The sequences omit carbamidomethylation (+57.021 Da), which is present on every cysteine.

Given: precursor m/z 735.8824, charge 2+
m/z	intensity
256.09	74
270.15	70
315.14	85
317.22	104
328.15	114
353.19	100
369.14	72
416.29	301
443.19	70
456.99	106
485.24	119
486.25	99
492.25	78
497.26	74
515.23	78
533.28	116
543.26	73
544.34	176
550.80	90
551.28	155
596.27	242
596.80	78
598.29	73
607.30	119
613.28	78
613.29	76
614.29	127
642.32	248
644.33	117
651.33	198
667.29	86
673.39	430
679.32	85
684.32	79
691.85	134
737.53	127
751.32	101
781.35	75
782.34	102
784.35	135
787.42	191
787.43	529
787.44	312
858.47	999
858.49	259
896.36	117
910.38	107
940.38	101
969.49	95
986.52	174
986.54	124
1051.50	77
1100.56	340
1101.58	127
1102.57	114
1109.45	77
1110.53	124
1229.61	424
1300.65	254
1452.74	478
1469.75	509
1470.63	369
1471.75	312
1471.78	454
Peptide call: AVAENQANEQVVAK [0.99]
Modifications: none
Formula: C61H103N19O23
Calculated monoisotopic mass: 1469.7474 Da
Precursor error: +1.9 ppm
Share of listed intensity explained: 45%
Bonds covered: 10 of 13
Species: Chryseobacterium nematophagum
Observed mass: 1469.750 Da
Order not fixed by the main ion series: A1-V2, V12-K14
Peak identities: 858.47 y8 | 787.43 y7 | 673.39 y6 | 1229.61 y11 | 1100.56 y10 | 416.29 y4 | 1300.65 y12 | 642.32 y12-NH3²⁺ | 596.27 b6-NH3 | 544.34 y5 | 986.52 y9 | 691.85 y13-NH3²⁺ | 485.24 b5 | 910.38 b9-NH3 | 317.22 y3 | 353.19 b4-H2O | 969.49 y9-NH3 | 667.29 b7-NH3 | 684.32 b7 | 613.29 b6 | 781.35 b8-NH3 | 443.19 int AENQ

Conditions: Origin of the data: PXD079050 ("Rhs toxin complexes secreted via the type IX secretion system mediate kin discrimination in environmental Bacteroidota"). Sample: Chryseobacterium nematophagum. Sample details: material: culture supernatant (secreted proteins); genotype: wild type; time: overnight culture; extract: TCA precipitation. The peptides result from digestion with trypsin. Spectra from timsTOF HT.